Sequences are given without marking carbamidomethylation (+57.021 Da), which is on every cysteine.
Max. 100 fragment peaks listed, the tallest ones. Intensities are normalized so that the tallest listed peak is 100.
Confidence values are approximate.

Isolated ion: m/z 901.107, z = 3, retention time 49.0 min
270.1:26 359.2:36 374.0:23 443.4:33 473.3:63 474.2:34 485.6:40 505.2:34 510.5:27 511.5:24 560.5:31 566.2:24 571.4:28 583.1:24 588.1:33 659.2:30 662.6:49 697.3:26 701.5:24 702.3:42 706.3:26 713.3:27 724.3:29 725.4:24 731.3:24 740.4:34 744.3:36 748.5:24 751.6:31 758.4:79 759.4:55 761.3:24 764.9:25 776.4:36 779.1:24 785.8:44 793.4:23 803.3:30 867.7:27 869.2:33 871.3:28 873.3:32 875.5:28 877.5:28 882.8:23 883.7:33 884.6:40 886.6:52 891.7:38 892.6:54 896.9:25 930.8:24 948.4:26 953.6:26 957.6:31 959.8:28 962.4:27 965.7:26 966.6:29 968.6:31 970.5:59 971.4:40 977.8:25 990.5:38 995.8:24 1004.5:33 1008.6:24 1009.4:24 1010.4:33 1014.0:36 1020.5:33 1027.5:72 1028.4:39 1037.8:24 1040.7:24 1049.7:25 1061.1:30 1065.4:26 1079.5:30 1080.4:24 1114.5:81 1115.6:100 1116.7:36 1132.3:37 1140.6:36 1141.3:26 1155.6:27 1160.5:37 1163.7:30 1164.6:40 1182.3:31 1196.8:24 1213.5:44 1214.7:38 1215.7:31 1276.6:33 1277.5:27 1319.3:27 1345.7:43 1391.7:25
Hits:
* NMITGAAQM[+15.9949]DGGILVVSGPDGPMPQTK [favoured, 70%]
* NM[+15.9949]ITGAAQMDGGILVVSGPDGPMPQTK [outside chance, 30%]
Positional isomers that this scan does not fully resolve.
Precursor neutral mass: 2700.299 Da
Annotated peaks for the leading candidate: y4 at 473.3; y6 at 701.5; y7 at 758.4; y8 at 873.3; y9 at 970.5; y10 at 1027.5; y11 at 1114.5; y12 at 1213.5; y14++ at 713.3; y18++ at 884.6; b3 at 359.2; b13 at 1276.6; b22++ at 1049.7; b24++ at 1163.7; y18-H2O++ at 875.5; b22-H2O++ at 1040.7; y9 M+1 at 971.4; y10 M+1 at 1028.4; y12 M+1 at 1214.7; b13 M+1 at 1277.5

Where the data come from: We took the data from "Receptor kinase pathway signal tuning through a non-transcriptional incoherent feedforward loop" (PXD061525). Derived from Arabidopsis thaliana. Sample conditions: treatment: CLE45 peptide; material: roots; dose: 20 nM; time: 3 h treatment; extract: anti-GFP immunoprecipitate, gel lane 15-250 kDa. Enzyme: trypsin. Recorded on Orbitrap Fusion. Fragment masses are of low resolution, good to about 0.5 m/z.